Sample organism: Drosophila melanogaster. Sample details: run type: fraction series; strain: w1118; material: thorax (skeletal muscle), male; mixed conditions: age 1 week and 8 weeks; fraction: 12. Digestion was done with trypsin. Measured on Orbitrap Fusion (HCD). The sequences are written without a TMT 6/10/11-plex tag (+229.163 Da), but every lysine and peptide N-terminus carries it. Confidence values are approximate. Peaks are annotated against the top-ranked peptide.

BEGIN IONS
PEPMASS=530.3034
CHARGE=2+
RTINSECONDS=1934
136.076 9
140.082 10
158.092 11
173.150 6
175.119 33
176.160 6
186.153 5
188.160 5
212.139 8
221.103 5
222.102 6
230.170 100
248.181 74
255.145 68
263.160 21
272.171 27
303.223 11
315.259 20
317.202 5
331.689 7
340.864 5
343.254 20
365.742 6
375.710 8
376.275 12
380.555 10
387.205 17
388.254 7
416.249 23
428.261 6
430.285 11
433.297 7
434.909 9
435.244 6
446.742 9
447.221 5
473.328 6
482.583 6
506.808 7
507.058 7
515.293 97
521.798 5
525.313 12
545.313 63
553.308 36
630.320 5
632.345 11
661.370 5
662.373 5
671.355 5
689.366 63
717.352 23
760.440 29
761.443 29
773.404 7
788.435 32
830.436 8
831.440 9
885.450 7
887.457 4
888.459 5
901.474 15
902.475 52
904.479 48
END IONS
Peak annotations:
m/z 175.119: y1 +R
m/z 272.171: y2 +P
m/z 428.261: y4 +GV
m/z 515.293: y5 +S
m/z 630.320: y6 +D
m/z 717.352: y7 +S
m/z 343.254: b1 +I
m/z 430.285: b2 +S
m/z 545.313: b3 +D
m/z 632.345: b4 +S
m/z 689.366: b5 +G
m/z 788.435: b6 +V
m/z 158.092: y1-NH3
m/z 255.145: y2-NH3
m/z 671.355: b5-H2O
m/z 315.259: a1
m/z 661.370: a5
m/z 760.440: a6
m/z 230.170: tag ion
Sequence: ISDSGVPR
Conf.: secure
PTMs: only the fixed ones; Monoisotopic mass: 1058.5923 Da; Precursor error: -0.1 ppm; Cleavages seen: 7 of 7; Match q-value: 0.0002; From protein: DE-cadherin (shg, Q24298); Stretches of unproven order: none